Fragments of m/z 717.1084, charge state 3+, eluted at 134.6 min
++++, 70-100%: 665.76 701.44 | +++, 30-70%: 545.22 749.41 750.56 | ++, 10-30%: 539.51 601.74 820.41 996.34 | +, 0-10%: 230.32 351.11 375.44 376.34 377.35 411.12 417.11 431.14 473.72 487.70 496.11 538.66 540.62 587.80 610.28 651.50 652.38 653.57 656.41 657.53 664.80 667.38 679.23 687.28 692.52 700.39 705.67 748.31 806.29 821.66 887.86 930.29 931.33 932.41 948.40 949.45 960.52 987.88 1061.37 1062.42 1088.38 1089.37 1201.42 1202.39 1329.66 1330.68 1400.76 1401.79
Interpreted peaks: 376.34 (y1 +K[+229.1629]) | 539.51 (y2 +Y) | 652.38 (y3 +L) | 749.41 (y4 +P) | 820.41 (y5 +A) | 948.40 (y6 +Q) | 700.39 (b2 +[+229.1629]-K[+229.1629]I) | 545.22 (b5 2+ +C[+57.0215]LD) | 601.74 (b6 2+ +L) | 1329.66 (b7 +Q) | 665.76 (b7 2+) | 1400.76 (b8 +A) | 377.35 (y1 isotope) | 540.62 (y2 isotope) | 653.57 (y3 isotope) | 750.56 (y4 isotope) | 949.45 (y6 isotope) | 1330.68 (b7 isotope) | 1401.79 (b8 isotope)
Call: [+229.1629]-K[+229.1629]IC[+57.0215]LDLQAPLYK[+229.1629] (high)
Mods: a TMT 6/10/11-plex tag on the N-terminus, a TMT 6/10/11-plex tag on K1, carbamidomethylation on C3 and a TMT 6/10/11-plex tag on K12
Molecular formula: C91[13C]12H172N19[15N]3O24S
Mass error: +3.9 ppm
Intensity explained: 59%
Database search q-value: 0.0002
Observed mass: 2148.303 Da
Order taken from the database: K1-I2, C3-D5

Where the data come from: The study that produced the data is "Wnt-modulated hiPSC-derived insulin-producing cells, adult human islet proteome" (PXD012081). The sample is from Homo sapiens. Proteins were digested with trypsin. Mass spectrometer: Orbitrap Fusion. Fragmentation method: CID. Low-resolution MS/MS; allow 0.5 m/z on fragment masses.